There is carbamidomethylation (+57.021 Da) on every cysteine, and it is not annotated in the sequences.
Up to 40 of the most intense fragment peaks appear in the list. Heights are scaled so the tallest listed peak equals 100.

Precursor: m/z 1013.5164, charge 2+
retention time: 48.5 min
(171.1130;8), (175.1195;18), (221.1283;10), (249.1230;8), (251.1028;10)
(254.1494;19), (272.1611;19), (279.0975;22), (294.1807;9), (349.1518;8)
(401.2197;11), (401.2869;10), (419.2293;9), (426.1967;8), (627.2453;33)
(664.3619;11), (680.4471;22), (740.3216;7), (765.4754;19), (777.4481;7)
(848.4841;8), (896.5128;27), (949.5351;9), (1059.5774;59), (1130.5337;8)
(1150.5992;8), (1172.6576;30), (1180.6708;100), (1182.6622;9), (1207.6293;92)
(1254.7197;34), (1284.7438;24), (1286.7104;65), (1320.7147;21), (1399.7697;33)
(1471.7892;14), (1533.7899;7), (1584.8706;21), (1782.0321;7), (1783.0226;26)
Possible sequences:
#1 DYYNALNLYMHQVLIR - 99%
Chemical formula: C93H140N24O25S; Share of listed intensity explained: 43%; Cleavages seen: 10 of 15; Protein match: F-box only protein 21 (FBXO21, O94952); Residues: 281-296; Taxon: Homo sapiens; Neutral mass: 2025.018 Da; Order not shown by the fragments: D1-Y2, N4-A5, H11-V13
Matched peaks:
(171.1130;8) (unknown), (175.1195;18) (y1), (221.1283;10) (unknown), (249.1230;8) (unknown), (251.1028;10) (a2)
(254.1494;19) (unknown), (272.1611;19) (unknown), (279.0975;22) (b2), (294.1807;9) (unknown), (349.1518;8) (internal YNA)
(401.2197;11) (unknown), (401.2869;10) (y3), (419.2293;9) (unknown), (426.1967;8) (unknown), (627.2453;33) (b5)
(664.3619;11) (unknown), (680.4471;22) (unknown), (740.3216;7) (b6), (765.4754;19) (y6), (777.4481;7) (unknown)
(848.4841;8) (unknown), (896.5128;27) (y7), (949.5351;9) (unknown), (1059.5774;59) (y8), (1130.5337;8) (b9)
(1150.5992;8) (unknown), (1172.6576;30) (y9), (1180.6708;100) (unknown), (1182.6622;9) (unknown), (1207.6293;92) (unknown)
(1254.7197;34) (unknown), (1284.7438;24) (unknown), (1286.7104;65) (y10), (1320.7147;21) (unknown), (1399.7697;33) (y11)
(1471.7892;14) (unknown), (1533.7899;7) (unknown), (1584.8706;21) (y13), (1782.0321;7) (unknown), (1783.0226;26) (unknown)

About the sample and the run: Species of origin: Homo sapiens. Fragmentation was carried out by HCD.